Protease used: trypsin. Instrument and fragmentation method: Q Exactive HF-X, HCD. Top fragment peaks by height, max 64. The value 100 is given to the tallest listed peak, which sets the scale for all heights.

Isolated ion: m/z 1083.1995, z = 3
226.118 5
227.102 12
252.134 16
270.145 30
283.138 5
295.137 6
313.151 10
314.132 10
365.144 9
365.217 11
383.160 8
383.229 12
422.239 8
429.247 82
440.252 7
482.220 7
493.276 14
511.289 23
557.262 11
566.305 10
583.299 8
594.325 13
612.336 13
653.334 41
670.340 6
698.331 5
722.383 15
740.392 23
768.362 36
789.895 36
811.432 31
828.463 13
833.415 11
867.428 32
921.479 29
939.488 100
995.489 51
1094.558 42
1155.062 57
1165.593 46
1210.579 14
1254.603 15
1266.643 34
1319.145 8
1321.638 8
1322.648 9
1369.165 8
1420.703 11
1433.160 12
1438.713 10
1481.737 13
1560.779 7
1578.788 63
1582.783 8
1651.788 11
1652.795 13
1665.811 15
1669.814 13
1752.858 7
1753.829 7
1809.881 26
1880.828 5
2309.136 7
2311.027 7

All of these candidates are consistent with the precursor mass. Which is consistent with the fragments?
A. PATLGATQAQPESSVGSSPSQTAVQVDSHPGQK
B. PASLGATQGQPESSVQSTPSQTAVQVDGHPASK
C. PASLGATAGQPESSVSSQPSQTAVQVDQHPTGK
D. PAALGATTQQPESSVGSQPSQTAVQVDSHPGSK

The answer is A.

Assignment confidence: 99%
Ion assignments: 226.118 is internal QP | 227.102 is internal PE | 252.134 is b3-18 | 270.145 is b3 | 283.138 is internal PGQ | 313.151 is internal PSQ | 314.132 is internal PES | 365.217 is b4-18 | 383.229 is b4 | 422.239 is b5-18 | 429.247 is y4 | 440.252 is b5 | 493.276 is b6-18 | 511.289 is b6 | 566.305 is y5 | 583.299 is y11^2 | 594.325 is b7-18 | 612.336 is b7 | 653.334 is y6 | 722.383 is b8-18 | 740.392 is b8 | 768.362 is y7 | 789.895 is y15^2 | 811.432 is b9 | 833.415 is y16^2 | 867.428 is y8 | 921.479 is b10-18 | 939.488 is b10 | 995.489 is y9 | 1094.558 is y10 | 1155.062 is y23^2 | 1165.593 is b12 | 1210.579 is y24-17^2 | 1254.603 is y25^2 | 1266.643 is y12 | 1321.638 is b14-18 | 1322.648 is b14-17 | 1369.165 is y27^2 | 1420.703 is b15-18 | 1433.160 is y29^2 | 1438.713 is b15 | 1481.737 is y14 | 1560.779 is y15-18 | 1578.788 is y15 | 1582.783 is b17 | 1651.788 is b18-18 | 1652.795 is b18-17 | 1665.811 is y16 | 1669.814 is b18 | 1752.858 is y17 | 1809.881 is y18 | 2309.136 is y23